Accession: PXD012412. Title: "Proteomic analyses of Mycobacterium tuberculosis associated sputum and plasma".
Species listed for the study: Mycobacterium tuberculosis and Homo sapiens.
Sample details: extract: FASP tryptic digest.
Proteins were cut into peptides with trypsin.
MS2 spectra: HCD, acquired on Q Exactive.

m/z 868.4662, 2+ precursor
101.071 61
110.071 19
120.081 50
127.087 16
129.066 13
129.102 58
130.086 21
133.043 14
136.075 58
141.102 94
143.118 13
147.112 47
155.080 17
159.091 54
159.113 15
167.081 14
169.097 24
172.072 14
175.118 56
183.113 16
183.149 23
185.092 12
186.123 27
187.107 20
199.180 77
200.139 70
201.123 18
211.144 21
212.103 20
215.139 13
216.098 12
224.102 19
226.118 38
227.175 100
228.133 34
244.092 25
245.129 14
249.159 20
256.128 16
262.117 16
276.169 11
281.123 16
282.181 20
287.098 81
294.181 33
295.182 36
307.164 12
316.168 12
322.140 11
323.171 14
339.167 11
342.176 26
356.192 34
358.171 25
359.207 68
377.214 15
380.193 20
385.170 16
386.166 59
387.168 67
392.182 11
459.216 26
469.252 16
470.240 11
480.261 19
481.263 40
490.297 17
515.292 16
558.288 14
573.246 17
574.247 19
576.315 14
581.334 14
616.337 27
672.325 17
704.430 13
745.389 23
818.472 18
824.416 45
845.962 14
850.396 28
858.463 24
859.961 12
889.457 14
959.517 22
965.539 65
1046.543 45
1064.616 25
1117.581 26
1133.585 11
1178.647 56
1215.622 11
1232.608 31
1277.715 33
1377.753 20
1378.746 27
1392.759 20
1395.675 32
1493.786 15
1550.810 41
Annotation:
mz,ion
175.118,y1
276.169,y2
377.214,y3
490.297,y4
704.430,y6
818.472,y7
965.539,y8
1064.616,y9
1178.647,y10
1277.715,y11
1392.759,y12
1493.786,y13
1550.810,y14
459.216,b4
558.288,b5
672.325,b6
359.207,y3-H2O
226.118,b2-NH3
859.961,precursor-NH3^2
120.081,imm(F)
Peptide: K[Carbamidomethyl]GTDVNVFNTILTTR (prob. 45%); or [Carbamidomethyl]-KGTDVNVFNTILTTR (prob. 40%)
Protein's organism: Homo sapiens
Neutral mass: 1734.918 Da